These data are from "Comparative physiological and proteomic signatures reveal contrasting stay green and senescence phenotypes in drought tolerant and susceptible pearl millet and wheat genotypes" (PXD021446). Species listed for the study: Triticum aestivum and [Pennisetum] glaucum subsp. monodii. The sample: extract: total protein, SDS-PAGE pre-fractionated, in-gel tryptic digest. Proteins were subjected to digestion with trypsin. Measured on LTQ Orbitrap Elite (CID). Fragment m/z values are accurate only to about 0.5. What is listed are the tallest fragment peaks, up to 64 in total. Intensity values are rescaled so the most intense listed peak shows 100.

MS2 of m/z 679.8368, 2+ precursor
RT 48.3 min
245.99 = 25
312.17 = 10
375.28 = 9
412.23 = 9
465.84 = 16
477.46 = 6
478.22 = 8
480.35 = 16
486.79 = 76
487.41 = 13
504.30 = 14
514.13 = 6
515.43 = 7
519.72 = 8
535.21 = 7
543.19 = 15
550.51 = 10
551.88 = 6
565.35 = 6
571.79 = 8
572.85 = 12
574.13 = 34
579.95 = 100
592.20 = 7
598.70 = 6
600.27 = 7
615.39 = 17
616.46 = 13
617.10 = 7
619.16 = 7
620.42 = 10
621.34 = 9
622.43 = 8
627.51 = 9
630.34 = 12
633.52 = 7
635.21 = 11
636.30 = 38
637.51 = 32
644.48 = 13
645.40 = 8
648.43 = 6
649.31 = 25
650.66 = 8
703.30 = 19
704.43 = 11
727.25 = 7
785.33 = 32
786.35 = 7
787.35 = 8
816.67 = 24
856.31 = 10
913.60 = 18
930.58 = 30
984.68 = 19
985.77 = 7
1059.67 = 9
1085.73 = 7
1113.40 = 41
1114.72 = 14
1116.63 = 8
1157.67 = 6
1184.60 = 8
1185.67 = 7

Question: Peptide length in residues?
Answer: A total of 12 residues.

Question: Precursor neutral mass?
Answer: In daltons, 1357.659, from (m/z − 1.00728) × 2.

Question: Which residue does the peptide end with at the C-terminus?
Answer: Arginine, written R.

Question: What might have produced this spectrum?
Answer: AEADRLEAQEAR
Confidence: almost certain

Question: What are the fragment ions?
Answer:
579.95  y10++
486.79  y8++
1113.40  b10
574.13  y5
785.33  b7
245.99  y2
703.30  y6
543.19  b5
644.48  y11++
704.43  y6 13C
856.31  b8
375.28  y3
1184.60  b11
1185.67  b11 13C
786.35  b7 13C

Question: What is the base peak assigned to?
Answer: m/z 579.95: y10++, the last 10 residues (ADRLEAQEAR), charge 2+.